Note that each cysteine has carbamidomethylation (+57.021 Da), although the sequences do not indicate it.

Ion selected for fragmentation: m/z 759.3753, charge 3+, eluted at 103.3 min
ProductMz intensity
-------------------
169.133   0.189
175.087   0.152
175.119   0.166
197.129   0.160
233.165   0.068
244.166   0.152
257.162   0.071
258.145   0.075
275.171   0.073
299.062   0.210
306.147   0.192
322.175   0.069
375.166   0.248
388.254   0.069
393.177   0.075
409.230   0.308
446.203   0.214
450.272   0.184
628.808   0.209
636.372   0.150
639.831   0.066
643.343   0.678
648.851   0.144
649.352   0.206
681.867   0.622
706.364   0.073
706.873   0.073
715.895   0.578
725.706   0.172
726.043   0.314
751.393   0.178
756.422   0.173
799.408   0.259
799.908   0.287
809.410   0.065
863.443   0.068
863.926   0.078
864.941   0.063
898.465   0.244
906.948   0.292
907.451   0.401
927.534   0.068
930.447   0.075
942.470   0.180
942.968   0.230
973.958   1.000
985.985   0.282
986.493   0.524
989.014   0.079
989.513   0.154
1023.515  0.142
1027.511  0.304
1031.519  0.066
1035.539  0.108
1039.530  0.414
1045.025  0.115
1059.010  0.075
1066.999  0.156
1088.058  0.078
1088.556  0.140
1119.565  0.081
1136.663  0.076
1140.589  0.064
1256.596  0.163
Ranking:
- [+43.0058]-VYSASQWDCPLGLIPHPHR - 0.99
Mods: carbamylation on the N-terminus
Calculated monoisotopic mass: 2275.0957 Da
Precursor error: +3.7 ppm
Source protein: DNA damage-binding protein 2 (DDB2, Q92466)
Residues: 314-332
Observed mass: 2275.104 Da
Order taken from the database: V1-Y2, P10-L13, P15-H16, P17-H18
Fragment ions:
175.12	y1
409.23	y3
643.34	y5
322.18	y5(2+)
756.42	y6
1136.66	y10
648.85	y11(2+)
706.36	y12(2+)
799.41	y13(2+)
863.44	y14(2+)
906.95	y15(2+)
942.47	y16(2+)
985.99	y17(2+)
306.15	b2
393.18	b3
1059.01	y18-NH3(2+)
375.17	b3-H2O
446.20	b4-H2O
973.96	b17-H2O(2+)
649.35	y11(2+)+i
799.91	y13(2+)+i
907.45	y15(2+)+i
942.97	y16(2+)+i
986.49	y17(2+)+i

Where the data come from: Sample origin: Homo sapiens. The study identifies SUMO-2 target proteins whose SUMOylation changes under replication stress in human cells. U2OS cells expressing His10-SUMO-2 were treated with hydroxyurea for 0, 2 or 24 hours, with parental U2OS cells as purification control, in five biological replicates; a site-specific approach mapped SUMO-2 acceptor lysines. Conditions of this sample: strain: U2OS; treatment: hydroxyurea; time: 24 h; extract: His10-SUMO-2 conjugate purification (denaturing). Cleaved with trypsin. Acquired with HCD fragmentation.